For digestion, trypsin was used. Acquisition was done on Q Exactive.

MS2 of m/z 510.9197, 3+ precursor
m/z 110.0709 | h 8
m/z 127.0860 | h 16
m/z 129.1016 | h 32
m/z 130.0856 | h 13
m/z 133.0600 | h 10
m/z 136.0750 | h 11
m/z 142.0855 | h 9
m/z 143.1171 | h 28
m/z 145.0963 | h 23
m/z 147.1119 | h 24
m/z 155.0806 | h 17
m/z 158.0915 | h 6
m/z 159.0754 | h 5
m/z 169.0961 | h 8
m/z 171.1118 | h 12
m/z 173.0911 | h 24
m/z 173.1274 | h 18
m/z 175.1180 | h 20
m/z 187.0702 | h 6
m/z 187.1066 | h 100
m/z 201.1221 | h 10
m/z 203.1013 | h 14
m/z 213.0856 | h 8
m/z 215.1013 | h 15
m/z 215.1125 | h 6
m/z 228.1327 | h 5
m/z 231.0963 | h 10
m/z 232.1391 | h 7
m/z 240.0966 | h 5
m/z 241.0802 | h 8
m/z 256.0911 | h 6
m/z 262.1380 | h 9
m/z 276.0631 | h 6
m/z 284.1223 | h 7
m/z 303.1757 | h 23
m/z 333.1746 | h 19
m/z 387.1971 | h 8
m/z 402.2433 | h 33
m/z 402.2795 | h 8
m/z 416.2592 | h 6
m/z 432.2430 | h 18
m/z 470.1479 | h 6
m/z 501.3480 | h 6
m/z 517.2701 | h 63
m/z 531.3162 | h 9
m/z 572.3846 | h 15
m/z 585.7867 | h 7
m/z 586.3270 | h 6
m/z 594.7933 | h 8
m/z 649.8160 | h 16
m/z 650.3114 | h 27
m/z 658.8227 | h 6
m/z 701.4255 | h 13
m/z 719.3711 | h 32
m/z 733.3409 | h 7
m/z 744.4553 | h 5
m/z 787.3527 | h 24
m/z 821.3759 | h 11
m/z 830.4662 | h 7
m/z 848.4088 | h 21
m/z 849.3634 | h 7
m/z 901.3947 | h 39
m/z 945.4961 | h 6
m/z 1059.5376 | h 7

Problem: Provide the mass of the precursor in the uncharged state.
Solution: Take the m/z, subtract 1.00728, multiply what remains by 3, and you get 1529.737 Da.

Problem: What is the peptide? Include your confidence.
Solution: {"TERPTSDNIDVAGR": "99%"}

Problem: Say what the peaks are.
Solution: 158.09 y1-NH3, 175.12 y1, 203.10 a2, 213.09 b2-H2O, 215.11 y2-NH3, 228.13 internal VAG, 231.10 b2, 232.14 y2, 303.18 y3, 387.20 b3, 402.24 y4, 517.27 y5, 650.31 b12^2+, 787.35 b7, 901.39 b8
Likely also present: DVQENDEEAVRVK (3+, m/z 510.92): 147.11 y1, 215.10 b2, 402.28 y3, 501.35 y4, 572.38 y5, 701.43 y6, 830.47 y7, 945.50 y8, 1059.54 y9